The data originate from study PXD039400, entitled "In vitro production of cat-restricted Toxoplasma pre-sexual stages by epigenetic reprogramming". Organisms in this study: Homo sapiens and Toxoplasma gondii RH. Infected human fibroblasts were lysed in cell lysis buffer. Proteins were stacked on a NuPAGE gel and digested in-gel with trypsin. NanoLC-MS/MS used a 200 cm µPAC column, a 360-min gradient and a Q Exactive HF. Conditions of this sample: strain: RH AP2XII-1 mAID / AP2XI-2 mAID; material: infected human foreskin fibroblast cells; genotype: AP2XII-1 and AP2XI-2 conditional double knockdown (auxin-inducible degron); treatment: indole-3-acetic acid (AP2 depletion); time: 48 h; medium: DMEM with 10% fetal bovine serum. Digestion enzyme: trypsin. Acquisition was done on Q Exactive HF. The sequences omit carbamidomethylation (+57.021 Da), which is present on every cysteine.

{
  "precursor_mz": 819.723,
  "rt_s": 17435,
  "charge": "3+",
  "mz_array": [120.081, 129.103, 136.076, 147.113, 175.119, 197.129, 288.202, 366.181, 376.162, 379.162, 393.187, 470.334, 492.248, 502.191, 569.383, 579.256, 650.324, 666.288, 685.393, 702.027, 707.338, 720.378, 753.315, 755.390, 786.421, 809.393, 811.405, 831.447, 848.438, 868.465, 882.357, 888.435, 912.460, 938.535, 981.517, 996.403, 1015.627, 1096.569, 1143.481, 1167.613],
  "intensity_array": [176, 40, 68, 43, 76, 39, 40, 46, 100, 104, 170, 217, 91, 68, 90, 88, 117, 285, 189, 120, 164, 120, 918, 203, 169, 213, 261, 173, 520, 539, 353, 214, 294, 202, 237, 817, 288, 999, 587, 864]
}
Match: NVTFHGVLLDAFFNESSADW[Dioxidation]R, probable
Modified residues: dioxidation on W20 | Intensity explained: 60% | Protein match: Fatty acid synthase (FASN, P49327) | Location: 1788-1808 | Observed mass: 2456.147 Da | Order not fixed by the main ion series: N1-V7, L9-D10, A18-D19
Marked peaks: imm(F) at 120.081; y1 at 175.119; int AFF at 366.181; y2-NH3 at 376.162; y2 at 393.187; y4 at 579.256; y5 at 666.288; y6 at 753.315; b7 at 755.390; b8 at 868.465; y7 at 882.357; y8 at 996.403; b10 at 1096.569; y9 at 1143.481; b11 at 1167.613